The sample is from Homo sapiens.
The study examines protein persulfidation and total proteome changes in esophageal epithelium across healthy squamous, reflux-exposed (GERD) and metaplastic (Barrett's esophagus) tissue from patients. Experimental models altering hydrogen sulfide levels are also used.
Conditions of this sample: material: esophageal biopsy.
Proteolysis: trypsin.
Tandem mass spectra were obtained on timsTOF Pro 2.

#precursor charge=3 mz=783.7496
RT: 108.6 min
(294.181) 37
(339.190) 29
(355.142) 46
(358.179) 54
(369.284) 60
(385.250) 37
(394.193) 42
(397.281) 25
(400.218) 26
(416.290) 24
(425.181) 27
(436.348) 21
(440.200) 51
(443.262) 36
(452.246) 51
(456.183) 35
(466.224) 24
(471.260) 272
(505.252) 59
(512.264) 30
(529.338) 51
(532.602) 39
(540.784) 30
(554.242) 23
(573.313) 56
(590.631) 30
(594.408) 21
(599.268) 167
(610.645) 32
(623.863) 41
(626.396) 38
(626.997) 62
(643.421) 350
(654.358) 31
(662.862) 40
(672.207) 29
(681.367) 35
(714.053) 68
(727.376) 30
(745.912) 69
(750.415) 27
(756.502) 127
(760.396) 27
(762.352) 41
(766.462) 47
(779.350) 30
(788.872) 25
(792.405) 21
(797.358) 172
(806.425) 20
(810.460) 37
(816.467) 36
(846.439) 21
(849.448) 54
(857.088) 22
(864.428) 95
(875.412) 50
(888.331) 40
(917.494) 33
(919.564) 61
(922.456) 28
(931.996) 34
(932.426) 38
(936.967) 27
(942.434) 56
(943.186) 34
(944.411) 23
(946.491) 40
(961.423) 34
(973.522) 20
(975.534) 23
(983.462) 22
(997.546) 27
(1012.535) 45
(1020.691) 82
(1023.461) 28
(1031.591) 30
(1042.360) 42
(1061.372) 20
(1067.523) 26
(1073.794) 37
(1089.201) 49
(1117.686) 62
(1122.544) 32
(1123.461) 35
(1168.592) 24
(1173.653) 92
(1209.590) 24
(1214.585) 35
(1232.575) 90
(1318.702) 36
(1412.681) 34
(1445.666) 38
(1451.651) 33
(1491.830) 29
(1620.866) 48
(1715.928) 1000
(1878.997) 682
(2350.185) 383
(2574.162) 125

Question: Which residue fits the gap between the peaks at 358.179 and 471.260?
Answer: That is a gap of 113.081, so it matches leucine or isoleucine (L/I) (residue mass 113.084).

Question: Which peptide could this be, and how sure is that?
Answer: (pyro)-QVFLYPEKDEPTYILNIKR (0.99)

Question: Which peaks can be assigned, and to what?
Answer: 1715.928 is y14; 1878.997 is y15; 643.421 is y5; 471.260 is b4; 599.268 is PEKDE internal; 756.502 is y6; 1232.575 is b10; 1117.686 is y9; 919.564 is y7; 358.179 is b3; 849.448 is y14-18^2; 623.863 is y10^2; 626.396 is y5-17; 443.262 is a4; 681.367 is y11^2; 1214.585 is b10-18; 1412.681 is b12-18; 788.872 is b13-17^2; 416.290 is y3

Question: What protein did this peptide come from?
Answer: Apolipoprotein B-100 (APOB, P04114), residues 140 to 158.